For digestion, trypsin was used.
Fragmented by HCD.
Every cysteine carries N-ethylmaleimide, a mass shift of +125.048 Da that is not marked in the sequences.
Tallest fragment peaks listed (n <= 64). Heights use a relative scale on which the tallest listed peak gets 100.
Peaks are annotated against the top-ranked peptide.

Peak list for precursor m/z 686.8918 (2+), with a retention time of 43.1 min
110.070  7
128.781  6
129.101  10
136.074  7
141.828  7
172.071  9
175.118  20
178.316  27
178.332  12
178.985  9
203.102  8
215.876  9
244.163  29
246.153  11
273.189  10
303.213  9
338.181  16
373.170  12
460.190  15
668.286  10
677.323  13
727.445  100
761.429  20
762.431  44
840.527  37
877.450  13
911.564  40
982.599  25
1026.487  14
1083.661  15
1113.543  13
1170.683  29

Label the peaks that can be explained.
{"y_2 +RK": 303.213, "y_6": 727.445, "y_7 +L": 840.527, "y_8 +A": 911.564, "y_9 +A": 982.599, "y_11 +ST": 1170.683, "b_2 +TT": 203.102, "y_1-H2O": 129.101, "b_4-H2O": 373.170}

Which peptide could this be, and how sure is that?
TTSTAALPLVDRK 99%